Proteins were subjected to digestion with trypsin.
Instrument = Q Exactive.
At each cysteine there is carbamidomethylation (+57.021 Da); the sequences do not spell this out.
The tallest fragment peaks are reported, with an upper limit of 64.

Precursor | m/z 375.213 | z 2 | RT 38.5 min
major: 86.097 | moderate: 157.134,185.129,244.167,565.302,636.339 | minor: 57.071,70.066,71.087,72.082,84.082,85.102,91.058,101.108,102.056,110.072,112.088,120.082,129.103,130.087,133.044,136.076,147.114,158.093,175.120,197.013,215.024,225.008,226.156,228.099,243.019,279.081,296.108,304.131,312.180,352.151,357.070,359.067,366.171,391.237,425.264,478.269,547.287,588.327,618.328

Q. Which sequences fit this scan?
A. LASSFPK
Confidence in the match: confident, 99%

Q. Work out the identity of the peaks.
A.
* 147.11 = y1
* 244.17 = y2
* 391.24 = y3
* 478.27 = y4
* 565.30 = y5
* 636.34 = y6
* 185.13 = b2
* 129.10 = y1-H2O
* 130.09 = y1-NH3
* 226.16 = y2-H2O
* 547.29 = y5-H2O
* 618.33 = y6-H2O
* 157.13 = a2
* 70.07 = imm P
* 84.08 = imm K-NH3
* 86.10 = imm L/I
* 101.11 = imm K
* 120.08 = imm F

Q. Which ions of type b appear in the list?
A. b2.